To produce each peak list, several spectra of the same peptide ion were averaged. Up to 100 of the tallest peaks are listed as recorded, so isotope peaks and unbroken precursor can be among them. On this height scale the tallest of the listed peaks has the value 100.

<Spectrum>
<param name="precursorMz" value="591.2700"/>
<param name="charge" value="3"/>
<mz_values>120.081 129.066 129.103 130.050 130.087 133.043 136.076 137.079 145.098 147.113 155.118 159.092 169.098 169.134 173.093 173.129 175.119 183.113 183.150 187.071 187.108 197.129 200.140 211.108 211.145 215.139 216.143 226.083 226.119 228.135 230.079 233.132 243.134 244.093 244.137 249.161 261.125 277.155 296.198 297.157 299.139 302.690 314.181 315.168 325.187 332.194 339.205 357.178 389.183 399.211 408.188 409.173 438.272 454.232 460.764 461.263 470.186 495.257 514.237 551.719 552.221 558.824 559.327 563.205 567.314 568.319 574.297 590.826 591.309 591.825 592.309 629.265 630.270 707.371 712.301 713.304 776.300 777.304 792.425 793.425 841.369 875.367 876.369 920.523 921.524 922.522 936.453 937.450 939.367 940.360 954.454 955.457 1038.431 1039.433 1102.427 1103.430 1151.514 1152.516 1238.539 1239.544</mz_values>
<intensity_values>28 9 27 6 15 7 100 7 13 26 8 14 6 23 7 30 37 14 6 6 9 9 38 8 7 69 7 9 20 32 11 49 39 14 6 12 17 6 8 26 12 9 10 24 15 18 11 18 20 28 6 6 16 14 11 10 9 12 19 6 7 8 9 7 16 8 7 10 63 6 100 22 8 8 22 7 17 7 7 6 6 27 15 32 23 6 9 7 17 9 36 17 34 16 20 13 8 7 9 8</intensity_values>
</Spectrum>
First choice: LENLSIYYM[Oxidation]DDSHR (high)
PTMs: oxidation on M9 | Chemical formula: C76H114N20O27S | Theoretical neutral mass: 1770.7883 Da | Cleavages seen: 9 of 13 | Residues the ladder does not order: L1-E2, L4-I6, S12-H13
Peak annotations:
| m/z | ion |
|---|---|
| 136.08 | Y immonium |
| 137.08 | Y immonium isotope |
| 175.12 | y1 |
| 215.14 | a2 |
| 216.14 | a2 isotope |
| 243.13 | b2 |
| 244.14 | b2 isotope |
| 297.16 | internal NLS-H2O |
| 315.17 | internal NLS |
| 357.18 | b3 |
| 399.21 | y3 |
| 470.19 | y7 2+ |
| 514.24 | y4 |
| 551.72 | y8 2+ |
| 552.22 | y8 2+ isotope |
| 629.27 | y5 |
| 630.27 | y5 isotope |
| 712.30 | y6-CH4SO |
| 713.30 | y6-CH4SO isotope |
| 776.30 | y6 |
| 777.30 | y6 isotope |
| 875.37 | y7-CH4SO |
| 876.37 | y7-CH4SO isotope |
| 939.37 | y7 |
| 940.36 | y7 isotope |
| 1038.43 | y8-CH4SO |
| 1039.43 | y8-CH4SO isotope |
| 1102.43 | y8 |
| 1103.43 | y8 isotope |
| 1151.51 | y9-CH4SO |
| 1152.52 | y9-CH4SO isotope |
| 1238.54 | y10-CH4SO |
| 1239.54 | y10-CH4SO isotope |

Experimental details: Species of origin: Escherichia coli. The peptide ions were fragmented by HCD.